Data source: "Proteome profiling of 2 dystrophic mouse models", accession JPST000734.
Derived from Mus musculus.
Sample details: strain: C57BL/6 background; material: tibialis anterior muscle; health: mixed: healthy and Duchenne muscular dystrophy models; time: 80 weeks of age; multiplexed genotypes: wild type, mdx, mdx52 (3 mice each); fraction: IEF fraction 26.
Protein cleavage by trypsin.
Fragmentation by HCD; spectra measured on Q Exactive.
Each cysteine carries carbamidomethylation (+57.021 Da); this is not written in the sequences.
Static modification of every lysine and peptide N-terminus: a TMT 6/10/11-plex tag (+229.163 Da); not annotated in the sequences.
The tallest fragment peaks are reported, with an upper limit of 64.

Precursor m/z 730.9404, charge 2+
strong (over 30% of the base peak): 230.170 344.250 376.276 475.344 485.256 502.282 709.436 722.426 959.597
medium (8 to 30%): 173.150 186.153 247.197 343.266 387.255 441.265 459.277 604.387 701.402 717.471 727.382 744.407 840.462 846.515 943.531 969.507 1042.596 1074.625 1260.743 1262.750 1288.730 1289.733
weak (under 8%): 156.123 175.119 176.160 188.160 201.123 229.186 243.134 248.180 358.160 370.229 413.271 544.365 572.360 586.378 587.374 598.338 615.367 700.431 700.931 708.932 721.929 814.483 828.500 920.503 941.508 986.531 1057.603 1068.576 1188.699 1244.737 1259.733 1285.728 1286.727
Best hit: R(+0.98)DLELEVK (prob. 90%)
Modified residues: citrullination on R1
Precursor mass error: +0.7 ppm
Share of listed intensity explained: 61%
Backbone bonds with an ion: 7 of 7
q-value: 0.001
Observed mass: 1459.866 Da
Peak identities: whole tag (230.17); internal LE (243.13); internal DLE (358.16); y1 (376.28); b1 (387.26); y2 (475.34); b2-NH3 (485.26); b2 (502.28); y3-H2O (586.38); a3 (587.37); b3-NH3 (598.34); y3 (604.39); b3 (615.37); y4 (717.47); precursor-H2O++ (721.93); precursor-NH3++ (722.43); b4-NH3 (727.38); b4 (744.41); y5-H2O (828.50); b5-NH3 (840.46); y5 (846.52); y6 (959.60); b6-NH3 (969.51); b6 (986.53); y7-NH3 (1057.60); b7-NH3 (1068.58); y7 (1074.63)